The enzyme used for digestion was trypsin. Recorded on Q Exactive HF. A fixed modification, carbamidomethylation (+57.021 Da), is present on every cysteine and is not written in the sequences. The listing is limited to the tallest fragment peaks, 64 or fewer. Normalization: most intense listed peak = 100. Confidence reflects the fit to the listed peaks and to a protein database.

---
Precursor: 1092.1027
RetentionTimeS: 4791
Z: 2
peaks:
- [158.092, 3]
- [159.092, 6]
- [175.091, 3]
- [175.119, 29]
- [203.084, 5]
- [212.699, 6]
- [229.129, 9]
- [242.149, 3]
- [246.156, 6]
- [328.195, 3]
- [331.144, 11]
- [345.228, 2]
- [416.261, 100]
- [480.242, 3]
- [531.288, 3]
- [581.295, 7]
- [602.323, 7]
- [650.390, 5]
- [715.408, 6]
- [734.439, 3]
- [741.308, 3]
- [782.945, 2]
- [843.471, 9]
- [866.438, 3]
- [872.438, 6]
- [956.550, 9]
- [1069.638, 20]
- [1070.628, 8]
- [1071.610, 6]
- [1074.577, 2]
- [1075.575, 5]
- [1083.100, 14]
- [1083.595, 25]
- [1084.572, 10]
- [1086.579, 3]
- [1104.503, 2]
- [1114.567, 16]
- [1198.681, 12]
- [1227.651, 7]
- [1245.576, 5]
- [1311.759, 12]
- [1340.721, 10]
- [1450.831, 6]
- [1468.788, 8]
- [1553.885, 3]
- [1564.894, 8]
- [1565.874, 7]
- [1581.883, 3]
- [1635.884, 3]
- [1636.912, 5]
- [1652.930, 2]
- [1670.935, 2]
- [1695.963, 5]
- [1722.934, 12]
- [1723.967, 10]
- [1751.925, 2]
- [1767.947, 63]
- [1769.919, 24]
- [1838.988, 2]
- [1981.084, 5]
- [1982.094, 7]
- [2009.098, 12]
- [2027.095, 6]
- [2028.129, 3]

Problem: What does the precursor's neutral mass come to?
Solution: 2182.191 Da, which is the difference m/z − 1.00728 multiplied by 2.

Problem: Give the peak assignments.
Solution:
ion	m/z
y4	416.261
b17	1767.947
y1	175.119
p-NH3++	1083.595
y10	1069.638
b11	1114.567
p-H2O++	1083.100
y12	1311.759
y11	1198.681
y16-NH3	1722.934
b20	2009.098
b4	331.144
b13	1340.721
y8	843.471
y9	956.550
y2-NH3	229.129
b14	1468.788
y14-NH3	1564.894
y6	602.323
y19 iso1	1982.094
b12	1227.651
y2	246.156
b9	872.438
y7	715.408
y13-NH3	1450.831
b2	203.084
y19	1981.084
y1-NH3	158.092
b15	1581.883
int(LQ)	242.149
a11	1086.579
y5	531.288
a15	1553.885
y3-NH3	328.195
y13++	734.439
b16-NH3	1635.884
a2	175.091
b18	1838.988
y3	345.228
y14-NH3++	782.945
b16	1652.930

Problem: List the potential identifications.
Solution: AMAGISANRLELLQIADAVAR
ID confidence: high